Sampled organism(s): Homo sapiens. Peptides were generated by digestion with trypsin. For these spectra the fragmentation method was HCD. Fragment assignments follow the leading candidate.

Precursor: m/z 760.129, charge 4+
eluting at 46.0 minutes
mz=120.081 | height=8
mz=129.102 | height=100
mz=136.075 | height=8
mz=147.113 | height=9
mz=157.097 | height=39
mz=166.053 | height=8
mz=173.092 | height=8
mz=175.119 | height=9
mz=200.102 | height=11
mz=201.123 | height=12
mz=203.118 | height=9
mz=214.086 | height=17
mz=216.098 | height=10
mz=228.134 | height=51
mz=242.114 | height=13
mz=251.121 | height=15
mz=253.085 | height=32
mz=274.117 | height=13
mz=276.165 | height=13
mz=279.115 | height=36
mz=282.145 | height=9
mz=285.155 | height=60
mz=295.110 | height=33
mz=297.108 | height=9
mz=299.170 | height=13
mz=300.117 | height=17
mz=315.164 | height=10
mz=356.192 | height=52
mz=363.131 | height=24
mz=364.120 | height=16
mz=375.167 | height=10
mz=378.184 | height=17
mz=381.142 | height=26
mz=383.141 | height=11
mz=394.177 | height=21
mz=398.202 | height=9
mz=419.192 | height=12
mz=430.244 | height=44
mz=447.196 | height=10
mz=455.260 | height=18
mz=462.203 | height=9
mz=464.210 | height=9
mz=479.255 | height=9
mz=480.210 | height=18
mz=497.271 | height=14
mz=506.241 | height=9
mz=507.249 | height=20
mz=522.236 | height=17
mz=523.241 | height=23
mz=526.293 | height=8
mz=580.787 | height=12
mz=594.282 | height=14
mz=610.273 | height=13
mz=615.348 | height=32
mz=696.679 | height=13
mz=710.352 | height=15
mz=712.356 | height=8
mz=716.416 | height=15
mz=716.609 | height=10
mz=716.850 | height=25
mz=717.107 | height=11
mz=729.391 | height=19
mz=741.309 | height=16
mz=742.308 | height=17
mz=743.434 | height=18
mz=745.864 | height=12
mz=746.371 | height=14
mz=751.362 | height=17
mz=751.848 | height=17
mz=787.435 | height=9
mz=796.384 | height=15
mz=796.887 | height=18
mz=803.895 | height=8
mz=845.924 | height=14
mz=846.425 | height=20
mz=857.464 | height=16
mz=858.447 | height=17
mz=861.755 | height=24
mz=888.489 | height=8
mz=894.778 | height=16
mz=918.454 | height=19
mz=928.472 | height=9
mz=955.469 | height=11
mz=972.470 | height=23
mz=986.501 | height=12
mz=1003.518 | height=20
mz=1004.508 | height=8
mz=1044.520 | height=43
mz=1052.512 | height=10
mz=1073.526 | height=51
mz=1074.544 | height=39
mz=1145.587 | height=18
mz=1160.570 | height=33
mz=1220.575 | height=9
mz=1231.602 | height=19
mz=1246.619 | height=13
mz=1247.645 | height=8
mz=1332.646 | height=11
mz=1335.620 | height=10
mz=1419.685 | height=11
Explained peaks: y1+ +K = 147.11; y3+ +PW = 430.24; y8+ = 857.46; y9+ +E = 986.50; y10+ +S = 1073.53; y11+ +S = 1160.57; y11++ = 580.79; y12+ +A = 1231.60; y13+ +T = 1332.65; y14+ +S = 1419.69; y14++ = 710.35; y15++ +A = 745.86; y16++ +T = 796.38; y17++ +V = 845.92; y22++ = 1044.52; y22+++ = 696.68; y26+++ = 861.76; y27+++ +V = 894.78; y28+++ +A = 918.45; b2+ +GV = 157.10; b3+ +Q = 285.16; b4+ +A = 356.19; b5+ +V = 455.26; a2+ = 129.10; internal PGS = 242.11; internal VQA = 299.17; internal AVM(+15.99)G = 375.17; internal PGSGV = 398.20; internal PGSGVV = 497.27; imm(Y) = 136.08; y15++ M+1 = 746.37; y16++ M+1 = 796.89; y17++ M+1 = 846.43
Best hit: GVQAVM(+15.99)GYKPGSGVVTASTASSENGAGKPWK
Conf.: almost certain
Modifications: oxidation on M6
Elemental formula: C131H209N37O44S
Theoretical neutral mass: 3036.4975 Da
Intensity explained: 43%
Protein: Large subunit GTPase 1 homolog (LSG1, Q9H089)
Protein positions: 608-638
Neutral mass: 3036.487 Da
Order not shown by the fragments: G1-V2, M6-K9, P10-V14, N24-K28, P29-W30